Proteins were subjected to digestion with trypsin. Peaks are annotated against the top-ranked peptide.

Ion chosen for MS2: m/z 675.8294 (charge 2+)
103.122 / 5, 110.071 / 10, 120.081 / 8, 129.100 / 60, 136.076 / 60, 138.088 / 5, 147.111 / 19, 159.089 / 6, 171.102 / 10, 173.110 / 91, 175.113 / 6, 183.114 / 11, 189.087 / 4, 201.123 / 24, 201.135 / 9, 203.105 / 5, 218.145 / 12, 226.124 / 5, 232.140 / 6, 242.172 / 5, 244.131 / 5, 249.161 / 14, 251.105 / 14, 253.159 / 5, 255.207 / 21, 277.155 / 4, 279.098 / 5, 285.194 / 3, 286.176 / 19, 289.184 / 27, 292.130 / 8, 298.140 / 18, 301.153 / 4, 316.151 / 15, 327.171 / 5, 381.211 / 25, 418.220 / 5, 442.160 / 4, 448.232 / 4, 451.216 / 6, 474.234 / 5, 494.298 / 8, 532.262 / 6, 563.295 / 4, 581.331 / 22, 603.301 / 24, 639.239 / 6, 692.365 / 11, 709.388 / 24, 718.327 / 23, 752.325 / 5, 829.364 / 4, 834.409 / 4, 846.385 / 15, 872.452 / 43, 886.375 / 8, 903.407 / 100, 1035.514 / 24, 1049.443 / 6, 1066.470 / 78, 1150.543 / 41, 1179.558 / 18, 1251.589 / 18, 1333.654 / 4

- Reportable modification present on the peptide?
  No, there is none to report.

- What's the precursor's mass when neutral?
  1349.644 Da, obtained as 2 × (m/z − 1.00728).

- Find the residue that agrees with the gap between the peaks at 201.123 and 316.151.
  Observed 115.028, residue mass 115.027, matched to aspartate (D).

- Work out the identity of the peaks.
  {"imm. Y": 136.076, "y7": 872.452, "y9": 1150.543, "y3": 381.211, "y6": 709.388, "b2": 201.123, "y8": 1035.514, "y5": 581.331, "y1": 147.111, "b3-18": 298.140, "y10": 1251.589, "b3": 316.151, "y6-17": 692.365, "b2-18": 183.114, "y4": 494.298, "b6-18": 752.325, "int(DYY)": 442.160}

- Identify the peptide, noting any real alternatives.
  VTDYYQSIYAK
Est. probability: 99%

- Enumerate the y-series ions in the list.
  y1, y3, y4, y5, y6, y7, y8, y9 and y10.